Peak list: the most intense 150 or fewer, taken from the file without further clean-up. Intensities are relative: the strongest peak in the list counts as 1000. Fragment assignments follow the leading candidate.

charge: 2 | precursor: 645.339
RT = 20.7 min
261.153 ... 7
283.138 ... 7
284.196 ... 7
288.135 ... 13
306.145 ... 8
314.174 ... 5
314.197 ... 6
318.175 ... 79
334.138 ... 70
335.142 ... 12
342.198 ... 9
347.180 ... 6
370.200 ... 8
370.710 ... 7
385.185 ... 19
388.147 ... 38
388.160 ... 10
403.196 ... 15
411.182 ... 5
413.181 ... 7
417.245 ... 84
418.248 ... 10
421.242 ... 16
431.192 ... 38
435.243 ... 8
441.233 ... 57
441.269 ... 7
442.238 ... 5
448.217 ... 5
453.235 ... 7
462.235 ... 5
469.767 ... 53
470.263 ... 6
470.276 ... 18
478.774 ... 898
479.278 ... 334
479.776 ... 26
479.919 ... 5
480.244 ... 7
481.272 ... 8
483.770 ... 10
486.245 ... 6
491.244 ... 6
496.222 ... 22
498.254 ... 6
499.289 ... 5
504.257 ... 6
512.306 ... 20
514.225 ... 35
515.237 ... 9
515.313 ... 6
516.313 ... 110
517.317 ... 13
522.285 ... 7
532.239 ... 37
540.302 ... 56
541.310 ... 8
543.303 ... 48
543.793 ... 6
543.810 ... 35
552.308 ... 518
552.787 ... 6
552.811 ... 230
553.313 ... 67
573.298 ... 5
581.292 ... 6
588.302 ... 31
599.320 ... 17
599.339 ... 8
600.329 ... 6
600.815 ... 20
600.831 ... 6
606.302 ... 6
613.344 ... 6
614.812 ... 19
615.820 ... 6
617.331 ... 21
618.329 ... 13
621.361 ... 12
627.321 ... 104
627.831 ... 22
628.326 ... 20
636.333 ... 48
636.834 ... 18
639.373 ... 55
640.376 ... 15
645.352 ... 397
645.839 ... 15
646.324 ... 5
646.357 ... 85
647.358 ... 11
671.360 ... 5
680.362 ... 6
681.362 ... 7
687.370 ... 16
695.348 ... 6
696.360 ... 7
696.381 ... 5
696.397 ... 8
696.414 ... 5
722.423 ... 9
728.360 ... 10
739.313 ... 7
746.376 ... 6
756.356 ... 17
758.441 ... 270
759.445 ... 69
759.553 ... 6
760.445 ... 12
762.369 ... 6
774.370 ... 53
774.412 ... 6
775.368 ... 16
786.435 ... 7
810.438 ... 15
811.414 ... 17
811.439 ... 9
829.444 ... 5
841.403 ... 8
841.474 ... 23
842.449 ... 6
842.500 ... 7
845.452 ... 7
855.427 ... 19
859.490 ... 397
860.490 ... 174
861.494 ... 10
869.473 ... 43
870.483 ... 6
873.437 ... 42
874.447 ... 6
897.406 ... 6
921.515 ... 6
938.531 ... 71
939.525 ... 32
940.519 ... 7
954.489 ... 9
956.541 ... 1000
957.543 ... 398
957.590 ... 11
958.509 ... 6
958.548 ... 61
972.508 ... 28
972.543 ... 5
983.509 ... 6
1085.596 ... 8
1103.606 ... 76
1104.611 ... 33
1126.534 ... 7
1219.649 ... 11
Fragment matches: 261.15 [y2] | 306.15 [a3] | 314.17 [y6-H2O(2+)] | 318.18 [y3] | 334.14 [b3] | 335.14 [b3 M+1] | 403.20 [a4] | 413.18 [b4-H2O] | 417.25 [y4] | 418.25 [y4 M+1] | 421.24 [y8-H2O(2+)] | 431.19 [b4] | 441.23 [internal-PTIE] | 441.27 [internal-IEVV] | 442.24 [internal-PTIE M+1] | 469.77 [y9-H2O(2+)] | 470.26 [y9-NH3(2+)] | 478.77 [y9(2+)] | 479.28 [y9(2+) M+1] | 479.78 [y9(2+) M+2] | 499.29 [y5-NH3] | 514.23 [b5-H2O] | 516.31 [y5] | 517.32 [y5 M+1] | 532.24 [b5] | 540.30 [internal-PTIEV] | 541.31 [internal-PTIEV M+1] | 543.30 [y10-H2O(2+)] | 543.79 [y10-NH3(2+)] | 552.31 [y10(2+)] | 552.81 [y10(2+) M+1] | 553.31 [y10(2+) M+2] | 600.82 [y11-H2O(2+)] | 627.32 [b6-H2O] | 628.33 [b6-H2O M+1] | 636.33 [precursor-H2O(2+)] | 636.83 [precursor-H2O(2+) M+1] | 639.37 [internal-PTIEVV] | 640.38 [internal-PTIEVV M+1] | 746.38 [a7] | 756.36 [b7-H2O] | 758.44 [y7] | 759.45 [y7 M+1] | 760.45 [y7 M+2] | 774.37 [b7] | 775.37 [b7 M+1] | 841.47 [y8-H2O] | 855.43 [b8-H2O] | 859.49 [y8] | 860.49 [y8 M+1] | 861.49 [y8 M+2] | 873.44 [b8] | 874.45 [b8 M+1] | 938.53 [y9-H2O] | 939.53 [y9-H2O M+1] | 954.49 [b9-H2O] | 956.54 [y9] | 957.54 [y9 M+1] | 958.55 [y9 M+2] | 972.51 [b9] | 1085.60 [y10-H2O] | 1103.61 [y10] | 1104.61 [y10 M+1] | 1126.53 [b11-NH3]
Proposed sequence: ADFPTIEVVGNK
Est. probability: 0.99
Mods: none; Formula: C58H92N14O19; Cleavages seen: 8 of 11; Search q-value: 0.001; Protein match: 1,3-beta-glucanosyltransferase (DAPK24_008890, A0AAV5R0Y8); Residues: 22-33; Neutral mass: 1288.663 Da; Peptide ends: one end was not made by the enzyme; Residues the ladder does not order: A1-D2, I6-E7, N11-K12

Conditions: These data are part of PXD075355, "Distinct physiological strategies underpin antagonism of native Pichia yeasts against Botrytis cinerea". Species in the dataset: Pichia kudriavzevii and Pichia kluyveri. Sample conditions: material: cells from culture; treatment: mono-culture. Protease: trypsin. Acquisition was done on timsTOF Pro.